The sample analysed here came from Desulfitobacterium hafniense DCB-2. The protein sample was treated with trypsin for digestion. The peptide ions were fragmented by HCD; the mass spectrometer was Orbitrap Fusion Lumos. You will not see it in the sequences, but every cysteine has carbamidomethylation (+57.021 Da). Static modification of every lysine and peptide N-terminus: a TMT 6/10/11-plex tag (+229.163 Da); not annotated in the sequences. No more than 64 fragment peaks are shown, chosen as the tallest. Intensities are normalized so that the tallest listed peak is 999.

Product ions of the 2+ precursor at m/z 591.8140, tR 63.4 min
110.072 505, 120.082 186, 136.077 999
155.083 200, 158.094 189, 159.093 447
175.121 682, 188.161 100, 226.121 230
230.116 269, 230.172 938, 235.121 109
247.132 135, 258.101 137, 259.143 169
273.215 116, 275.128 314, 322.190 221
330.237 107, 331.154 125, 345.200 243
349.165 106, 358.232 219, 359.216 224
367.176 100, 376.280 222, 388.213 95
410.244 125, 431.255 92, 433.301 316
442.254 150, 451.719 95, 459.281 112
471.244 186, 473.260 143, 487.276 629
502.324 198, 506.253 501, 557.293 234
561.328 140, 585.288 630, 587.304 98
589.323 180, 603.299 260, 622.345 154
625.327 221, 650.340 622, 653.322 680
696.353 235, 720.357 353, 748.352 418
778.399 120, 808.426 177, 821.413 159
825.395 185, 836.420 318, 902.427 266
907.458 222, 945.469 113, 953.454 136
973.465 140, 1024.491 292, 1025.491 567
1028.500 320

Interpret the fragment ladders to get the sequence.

Charge 2+ and m/z 591.8140 put the neutral mass of the precursor at 1181.613 Da.

y series, read from the C-terminus, beginning at water plus a proton (19.018):
y1 175.121: +156.103 = R
y? 696.353: +521.232 = a stretch that the mass alone does not identify
y? 825.395: +129.042 = E
Last y -> MH+ (whole peptide): 357.23 = Q with the terminal +229.16

b ions: N-terminus first, starting mass one proton (1.007):
b1 358.232: +357.225 = Q with the terminal +229.16
b2 487.276: +129.044 = E
b3 650.340: +163.064 = Y
b4 836.420: +186.080 = W
b5 907.458: +71.038 = A
What is left from the last b ion to MH+ less water: 257.15 = tentatively R + T, order unknown

b 907.458 plus y 175.121 differs from the neutral mass plus two protons by 101.05 = T

Spectrum assigned to QEYWATR (calc. 1181.603 Da).

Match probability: 99%
Peak identities: immonium Y at 136.077 | y1-NH3 at 158.094 | immonium W at 159.093 | y1 at 175.121 | tag ion at 230.172 | y2-NH3 at 259.143 | a1 at 330.237 | b1 at 358.232 | a2 at 459.281 | b2 at 487.276 | a3 at 622.345 | b3 at 650.340 | y5 at 696.353 | a4 at 808.426 | y6 at 825.395 | b4 at 836.420 | b5 at 907.458